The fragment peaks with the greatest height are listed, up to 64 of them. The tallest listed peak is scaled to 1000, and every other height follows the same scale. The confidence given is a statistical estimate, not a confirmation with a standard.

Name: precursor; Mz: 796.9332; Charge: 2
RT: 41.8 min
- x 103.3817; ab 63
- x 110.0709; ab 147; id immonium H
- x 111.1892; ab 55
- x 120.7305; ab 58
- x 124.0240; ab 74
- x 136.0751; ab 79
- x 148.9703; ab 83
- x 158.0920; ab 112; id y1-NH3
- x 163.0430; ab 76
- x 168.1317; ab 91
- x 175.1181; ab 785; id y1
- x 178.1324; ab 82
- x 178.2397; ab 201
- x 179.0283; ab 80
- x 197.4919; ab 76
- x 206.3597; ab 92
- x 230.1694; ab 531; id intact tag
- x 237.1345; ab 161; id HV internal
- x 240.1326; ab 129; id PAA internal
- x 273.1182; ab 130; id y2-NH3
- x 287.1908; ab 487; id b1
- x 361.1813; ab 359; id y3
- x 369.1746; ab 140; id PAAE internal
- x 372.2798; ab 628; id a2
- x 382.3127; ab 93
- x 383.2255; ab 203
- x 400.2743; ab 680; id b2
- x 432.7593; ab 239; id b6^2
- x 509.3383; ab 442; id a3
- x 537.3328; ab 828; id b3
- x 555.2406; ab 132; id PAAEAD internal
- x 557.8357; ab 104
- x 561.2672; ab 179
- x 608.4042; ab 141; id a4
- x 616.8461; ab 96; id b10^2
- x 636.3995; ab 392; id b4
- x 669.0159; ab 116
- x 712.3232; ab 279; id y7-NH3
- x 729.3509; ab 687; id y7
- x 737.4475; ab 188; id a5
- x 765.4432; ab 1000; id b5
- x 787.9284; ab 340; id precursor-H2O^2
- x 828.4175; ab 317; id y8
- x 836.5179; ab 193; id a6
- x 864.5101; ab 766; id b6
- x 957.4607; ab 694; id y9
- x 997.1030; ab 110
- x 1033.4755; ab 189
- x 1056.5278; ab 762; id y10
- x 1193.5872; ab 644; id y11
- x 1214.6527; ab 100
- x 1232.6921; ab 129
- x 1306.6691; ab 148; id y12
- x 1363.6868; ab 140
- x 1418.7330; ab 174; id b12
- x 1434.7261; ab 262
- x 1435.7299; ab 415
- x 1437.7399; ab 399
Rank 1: (+229.16)-GIHVEVPAAEADR
Estimated confidence: 99%
Mods: a TMT 6/10/11-plex tag on the N-terminus
Chemical formula: C66[13C]4H114N19[15N]O22
Calculated monoisotopic mass: 1591.8521 Da
Mass error: -0.2 ppm
Intensity explained: 78%
Cleavages seen: 8 of 12
Protein match: Electron transfer flavoprotein subunit beta (Etfb, M3VZA6)
Position in protein: 86-98
Neutral mass: 1591.852 Da

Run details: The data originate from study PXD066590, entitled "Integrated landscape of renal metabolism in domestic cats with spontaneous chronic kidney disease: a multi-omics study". Organism of origin: Felis catus. Recorded for this sample: material: kidney cortex. Protease: trypsin. Spectra were acquired on Orbitrap Fusion Lumos.